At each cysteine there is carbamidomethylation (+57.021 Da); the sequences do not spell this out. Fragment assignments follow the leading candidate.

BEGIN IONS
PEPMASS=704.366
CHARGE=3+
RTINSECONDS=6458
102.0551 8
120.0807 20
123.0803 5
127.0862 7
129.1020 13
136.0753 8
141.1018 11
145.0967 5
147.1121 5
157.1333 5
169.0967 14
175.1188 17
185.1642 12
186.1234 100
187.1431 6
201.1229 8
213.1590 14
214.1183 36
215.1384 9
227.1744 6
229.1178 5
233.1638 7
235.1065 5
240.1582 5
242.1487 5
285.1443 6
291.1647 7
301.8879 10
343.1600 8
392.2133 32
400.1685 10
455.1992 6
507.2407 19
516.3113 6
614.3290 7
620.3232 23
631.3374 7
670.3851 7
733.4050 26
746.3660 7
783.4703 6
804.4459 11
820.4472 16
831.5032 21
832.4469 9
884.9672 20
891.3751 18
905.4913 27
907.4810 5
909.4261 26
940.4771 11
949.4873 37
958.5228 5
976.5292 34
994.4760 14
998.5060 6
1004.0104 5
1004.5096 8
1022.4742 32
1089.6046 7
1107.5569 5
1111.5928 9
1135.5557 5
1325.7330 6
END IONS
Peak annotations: -
Best hit: unidentified
Precursor neutral mass: 2110.076 Da

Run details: Protein digestion was performed with trypsin. The experiment used Q Exactive HF as its mass spectrometer.